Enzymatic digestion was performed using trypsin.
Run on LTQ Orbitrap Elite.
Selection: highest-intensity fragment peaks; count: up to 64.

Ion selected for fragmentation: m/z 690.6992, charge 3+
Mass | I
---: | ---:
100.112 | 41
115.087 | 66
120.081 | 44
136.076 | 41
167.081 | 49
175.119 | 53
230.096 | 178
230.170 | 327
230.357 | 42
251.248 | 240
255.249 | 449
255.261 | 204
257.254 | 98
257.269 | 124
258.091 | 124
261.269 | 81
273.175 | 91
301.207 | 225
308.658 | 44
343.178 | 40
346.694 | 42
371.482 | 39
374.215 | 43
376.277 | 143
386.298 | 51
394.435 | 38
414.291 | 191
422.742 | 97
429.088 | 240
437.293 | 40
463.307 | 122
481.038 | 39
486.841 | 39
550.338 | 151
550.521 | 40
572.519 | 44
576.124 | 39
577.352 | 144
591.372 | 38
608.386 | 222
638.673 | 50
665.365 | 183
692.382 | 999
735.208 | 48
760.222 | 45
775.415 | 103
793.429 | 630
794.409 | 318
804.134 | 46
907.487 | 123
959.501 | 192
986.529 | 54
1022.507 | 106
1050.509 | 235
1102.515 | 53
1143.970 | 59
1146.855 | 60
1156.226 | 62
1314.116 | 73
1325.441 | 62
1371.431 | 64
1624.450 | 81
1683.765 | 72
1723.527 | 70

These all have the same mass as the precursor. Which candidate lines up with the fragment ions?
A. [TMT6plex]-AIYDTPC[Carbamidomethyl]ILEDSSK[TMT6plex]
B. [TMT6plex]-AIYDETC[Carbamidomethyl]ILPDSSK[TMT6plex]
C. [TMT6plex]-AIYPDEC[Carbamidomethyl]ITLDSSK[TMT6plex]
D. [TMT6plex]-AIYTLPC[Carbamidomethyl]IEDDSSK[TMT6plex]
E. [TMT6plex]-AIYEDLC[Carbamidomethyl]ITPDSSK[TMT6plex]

Final answer: A, [TMT6plex]-AIYDTPC[Carbamidomethyl]ILEDSSK[TMT6plex].

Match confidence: 99%
Fragment annotation:
* 136.076 = immonium Y
* 230.096 = PC[Carbamidomethyl]-CO internal
* 230.170 = cleaved tag
* 258.091 = PC[Carbamidomethyl] internal
* 301.207 = b_1
* 376.277 = y_1
* 386.298 = a_2
* 414.291 = b_2
* 463.307 = y_2
* 550.338 = y_3
* 577.352 = b_3
* 665.365 = y_4
* 692.382 = b_4
* 775.415 = b_5-H2O
* 793.429 = b_5
* 794.409 = y_5
* 907.487 = y_6
* 1050.509 = b_7